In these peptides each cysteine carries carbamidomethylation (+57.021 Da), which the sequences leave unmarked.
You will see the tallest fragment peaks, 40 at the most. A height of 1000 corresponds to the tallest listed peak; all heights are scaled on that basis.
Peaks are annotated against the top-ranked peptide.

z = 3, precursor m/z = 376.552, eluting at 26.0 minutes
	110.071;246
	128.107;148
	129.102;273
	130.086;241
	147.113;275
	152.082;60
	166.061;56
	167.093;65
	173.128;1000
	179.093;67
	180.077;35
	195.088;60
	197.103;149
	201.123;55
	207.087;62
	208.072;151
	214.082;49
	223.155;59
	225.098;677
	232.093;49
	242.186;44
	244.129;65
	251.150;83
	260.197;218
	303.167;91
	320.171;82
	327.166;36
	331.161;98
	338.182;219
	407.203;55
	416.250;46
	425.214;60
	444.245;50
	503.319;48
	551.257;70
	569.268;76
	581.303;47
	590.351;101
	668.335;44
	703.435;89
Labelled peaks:
147.113 → y1 +K
260.197 → y2 +L
503.319 → y5 +SGV
590.351 → y6 +S
703.435 → y7 +L
201.123 → b2 +SI
425.214 → b4 +SH
129.102 → y1-H2O
130.086 → y1-NH3
242.186 → y2-H2O
407.203 → b4-H2O
173.128 → a2
197.103 → int. SH-CO
207.087 → int. SH-H2O
214.082 → int. SSG-H2O
223.155 → int. HL-CO
225.098 → int. SH
232.093 → int. SSG
244.129 → int. SGV
251.150 → int. HL
320.171 → int. ISH-H2O
331.161 → int. SSGV
338.182 → int. ISH
110.071 → immonium H
Potential peptides:
* SISHLSSGVLK | 99%
Intensity explained: 80%; Backbone bonds with an ion: 6 of 10; Order taken from the database: S1-I2, S3-H4, S7-V9

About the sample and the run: Sample details: run type: standard. Fragmentation mode: HCD. No biological sample was used; the peptides were synthesised.